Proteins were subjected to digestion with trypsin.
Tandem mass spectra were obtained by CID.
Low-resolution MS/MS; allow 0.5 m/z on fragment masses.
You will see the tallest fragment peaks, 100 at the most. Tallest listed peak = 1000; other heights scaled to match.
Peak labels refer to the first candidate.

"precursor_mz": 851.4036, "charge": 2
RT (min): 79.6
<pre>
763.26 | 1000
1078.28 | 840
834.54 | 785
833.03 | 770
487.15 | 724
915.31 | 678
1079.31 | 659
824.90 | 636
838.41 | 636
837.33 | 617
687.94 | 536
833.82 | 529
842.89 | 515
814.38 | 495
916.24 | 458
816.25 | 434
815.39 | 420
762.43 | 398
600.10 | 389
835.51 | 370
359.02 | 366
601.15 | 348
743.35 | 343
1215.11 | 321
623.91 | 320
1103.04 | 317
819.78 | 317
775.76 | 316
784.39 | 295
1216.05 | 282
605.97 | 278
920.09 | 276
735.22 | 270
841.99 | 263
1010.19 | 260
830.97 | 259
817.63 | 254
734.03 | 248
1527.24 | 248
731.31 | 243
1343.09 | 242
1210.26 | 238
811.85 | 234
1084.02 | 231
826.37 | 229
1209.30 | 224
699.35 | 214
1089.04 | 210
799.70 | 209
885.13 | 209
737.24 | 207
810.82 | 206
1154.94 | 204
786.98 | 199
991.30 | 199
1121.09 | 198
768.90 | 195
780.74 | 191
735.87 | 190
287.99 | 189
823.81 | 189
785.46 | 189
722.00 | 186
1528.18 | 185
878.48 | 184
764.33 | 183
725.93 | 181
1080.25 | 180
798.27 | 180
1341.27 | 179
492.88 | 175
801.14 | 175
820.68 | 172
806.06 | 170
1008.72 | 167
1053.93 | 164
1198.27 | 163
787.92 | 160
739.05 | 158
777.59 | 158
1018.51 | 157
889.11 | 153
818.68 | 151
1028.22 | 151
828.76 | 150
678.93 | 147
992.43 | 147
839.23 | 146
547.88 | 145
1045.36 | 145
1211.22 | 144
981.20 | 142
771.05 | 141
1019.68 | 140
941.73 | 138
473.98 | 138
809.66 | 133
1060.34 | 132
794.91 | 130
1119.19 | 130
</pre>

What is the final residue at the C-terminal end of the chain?
Arginine, symbol R.

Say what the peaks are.
287.99 (y2), 359.02 (y3), 487.15 (y4), 600.10 (y5), 699.35 (y6), 814.38 (y7), 915.31 (y8), 1078.28 (y9), 1209.30 (y10), 735.22 (y12++), 492.88 (b4), 623.91 (b5), 786.98 (b6), 1215.11 (b10), 1060.34 (y9-H2O), 605.97 (b5-H2O), 768.90 (b6-H2O), 916.24 (y8 iso1), 1079.31 (y9 iso1), 1216.05 (b10 iso1)

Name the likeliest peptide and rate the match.
TMEMMYTDVIQALR, 0.99

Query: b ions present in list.
b4, b5, b6 and b10.

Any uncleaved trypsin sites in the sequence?
Missed cleavages: none.